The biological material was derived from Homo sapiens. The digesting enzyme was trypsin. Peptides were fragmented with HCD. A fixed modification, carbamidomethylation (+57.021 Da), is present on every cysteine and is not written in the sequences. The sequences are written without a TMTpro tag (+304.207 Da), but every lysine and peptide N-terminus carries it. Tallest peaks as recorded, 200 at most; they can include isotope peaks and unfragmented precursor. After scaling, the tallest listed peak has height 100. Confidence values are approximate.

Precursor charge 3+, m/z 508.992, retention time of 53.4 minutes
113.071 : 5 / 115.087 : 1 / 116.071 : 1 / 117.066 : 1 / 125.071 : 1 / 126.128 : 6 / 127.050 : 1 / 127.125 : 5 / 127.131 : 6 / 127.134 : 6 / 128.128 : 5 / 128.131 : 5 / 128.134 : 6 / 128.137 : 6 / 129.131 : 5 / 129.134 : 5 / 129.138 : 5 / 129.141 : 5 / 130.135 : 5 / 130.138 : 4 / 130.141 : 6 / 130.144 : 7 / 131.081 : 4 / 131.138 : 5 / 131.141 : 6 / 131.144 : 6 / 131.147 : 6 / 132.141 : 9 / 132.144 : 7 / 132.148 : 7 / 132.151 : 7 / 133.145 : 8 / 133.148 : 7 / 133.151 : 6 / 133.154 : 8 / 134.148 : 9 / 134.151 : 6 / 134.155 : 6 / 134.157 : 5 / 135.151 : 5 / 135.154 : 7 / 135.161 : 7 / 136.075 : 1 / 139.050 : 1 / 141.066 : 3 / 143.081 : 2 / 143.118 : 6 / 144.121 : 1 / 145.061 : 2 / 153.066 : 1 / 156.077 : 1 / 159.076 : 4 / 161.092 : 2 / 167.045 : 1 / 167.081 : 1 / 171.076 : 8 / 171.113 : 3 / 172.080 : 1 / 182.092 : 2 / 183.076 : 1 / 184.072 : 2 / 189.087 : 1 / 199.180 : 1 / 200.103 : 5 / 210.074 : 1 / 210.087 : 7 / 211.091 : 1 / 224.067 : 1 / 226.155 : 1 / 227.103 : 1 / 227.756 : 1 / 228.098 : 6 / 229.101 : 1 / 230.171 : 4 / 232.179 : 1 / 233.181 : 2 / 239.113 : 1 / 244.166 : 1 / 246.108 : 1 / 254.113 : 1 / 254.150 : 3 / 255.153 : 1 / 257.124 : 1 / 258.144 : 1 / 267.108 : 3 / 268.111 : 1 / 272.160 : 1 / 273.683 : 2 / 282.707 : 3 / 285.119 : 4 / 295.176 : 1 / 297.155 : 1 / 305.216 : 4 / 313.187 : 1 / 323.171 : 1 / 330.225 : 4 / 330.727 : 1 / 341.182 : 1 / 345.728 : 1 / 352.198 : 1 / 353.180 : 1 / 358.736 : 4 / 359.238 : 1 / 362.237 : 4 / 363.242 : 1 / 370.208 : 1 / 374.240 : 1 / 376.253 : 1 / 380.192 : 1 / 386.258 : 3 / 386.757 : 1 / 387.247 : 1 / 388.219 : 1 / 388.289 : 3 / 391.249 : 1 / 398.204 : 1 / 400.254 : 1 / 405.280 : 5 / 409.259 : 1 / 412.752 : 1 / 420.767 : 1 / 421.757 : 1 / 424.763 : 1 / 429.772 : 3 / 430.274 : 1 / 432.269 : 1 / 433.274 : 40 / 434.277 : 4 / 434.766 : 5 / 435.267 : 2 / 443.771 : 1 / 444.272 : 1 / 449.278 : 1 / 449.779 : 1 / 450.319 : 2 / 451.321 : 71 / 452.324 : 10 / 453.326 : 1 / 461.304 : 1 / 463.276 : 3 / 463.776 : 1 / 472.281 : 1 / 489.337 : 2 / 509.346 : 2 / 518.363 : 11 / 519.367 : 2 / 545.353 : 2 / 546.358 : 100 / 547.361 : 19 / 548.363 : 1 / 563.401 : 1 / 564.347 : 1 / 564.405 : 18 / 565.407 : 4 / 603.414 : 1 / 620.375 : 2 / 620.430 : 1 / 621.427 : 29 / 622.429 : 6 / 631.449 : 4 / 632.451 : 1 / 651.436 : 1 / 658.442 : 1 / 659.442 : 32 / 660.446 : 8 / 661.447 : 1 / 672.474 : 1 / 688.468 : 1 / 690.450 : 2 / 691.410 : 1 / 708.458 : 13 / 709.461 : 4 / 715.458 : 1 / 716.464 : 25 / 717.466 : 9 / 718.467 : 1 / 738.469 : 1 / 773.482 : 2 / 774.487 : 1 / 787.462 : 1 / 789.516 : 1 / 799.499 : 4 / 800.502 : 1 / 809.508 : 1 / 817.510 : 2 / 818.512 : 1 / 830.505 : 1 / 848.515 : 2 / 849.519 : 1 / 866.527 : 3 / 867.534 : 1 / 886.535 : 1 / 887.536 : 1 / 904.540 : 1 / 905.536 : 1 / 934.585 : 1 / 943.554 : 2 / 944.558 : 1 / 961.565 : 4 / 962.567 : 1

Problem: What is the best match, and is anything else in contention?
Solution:
  GALLGTSGLK (near certain)

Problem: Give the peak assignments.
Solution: 117.066 [internal-SG-28]; 126.128 [reporter]; 127.050 [internal-SG-18]; 127.125 [reporter]; 127.131 [reporter]; 127.134 [reporter]; 128.128 [reporter]; 128.131 [reporter]; 128.134 [reporter]; 128.137 [reporter]; 129.131 [reporter]; 129.134 [reporter]; 129.138 [reporter]; 129.141 [reporter]; 130.135 [reporter]; 130.138 [reporter]; 130.141 [reporter]; 130.144 [reporter]; 131.081 [internal-GT-28]; 131.138 [reporter]; 131.141 [reporter]; 131.144 [reporter]; 131.147 [reporter]; 132.141 [reporter]; 132.144 [reporter]; 132.148 [reporter]; 132.151 [reporter]; 133.145 [reporter]; 133.148 [reporter]; 133.151 [reporter]; 133.154 [reporter]; 134.148 [reporter]; 134.151 [reporter]; 134.155 [reporter]; 134.157 [reporter]; 135.151 [reporter]; 135.154 [reporter]; 135.161 [reporter]; 141.066 [internal-GT-18]; 143.118 [internal-LG-28]; 144.121 [internal-LG-28 13C]; 145.061 [internal-SG]; 159.076 [internal-GT]; 161.092 [internal-TS-28]; 171.076 [internal-TS-18]; 171.113 [internal-LG]; 172.080 [internal-TS-18 13C]; 189.087 [internal-TS]; 228.098 [internal-GTS-18]; 229.101 [internal-GTS-18 13C]; 246.108 [internal-GTS]; 254.150 [internal-LGT-18]; 255.153 [internal-LGT-18 13C]; 258.144 [internal-SGL]; 272.160 [internal-LGT]; 282.707 [y2^2]; 305.216 [cleaved tag]; 345.728 [y4-18^2]; 362.237 [b1]; 363.242 [b1 13C]; 405.280 [a2]; 424.763 [y6-18^2]; 433.274 [b2]; 434.277 [b2 13C]; 451.321 [y1]; 452.324 [y1 13C]; 453.326 [y1 13C2]; 518.363 [a3]; 519.367 [a3 13C]; 546.358 [b3]; 547.361 [b3 13C]; 548.363 [b3 13C2]; 564.405 [y2]; 565.407 [y2 13C]; 603.414 [y3-18]; 621.427 [y3]; 622.429 [y3 13C]; 631.449 [a4]; 632.451 [a4 13C]; 659.442 [b4]; 660.446 [b4 13C]; 661.447 [b4 13C2]; 688.468 [a5]; 690.450 [y4-18]; 708.458 [y4]; 709.461 [y4 13C]; 716.464 [b5]; 717.466 [b5 13C]; 718.467 [b5 13C2]; 789.516 [a6]; 799.499 [b6-18]; 800.502 [b6-18 13C]; 809.508 [y5]; 817.510 [b6]; 818.512 [b6 13C]; 848.515 [y6-18]; 849.519 [y6-18 13C]; 866.527 [y6]; 867.534 [y6 13C]; 886.535 [b7-18]; 887.536 [b7-18 13C]; 904.540 [b7]; 905.536 [b7 13C]; 943.554 [b8-18]; 944.558 [b8-18 13C]; 961.565 [b8]; 962.567 [b8 13C]

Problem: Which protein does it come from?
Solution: Death-associated protein kinase 3 (DAPK3, O43293), residues 401 to 410.

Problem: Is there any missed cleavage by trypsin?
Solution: No, none.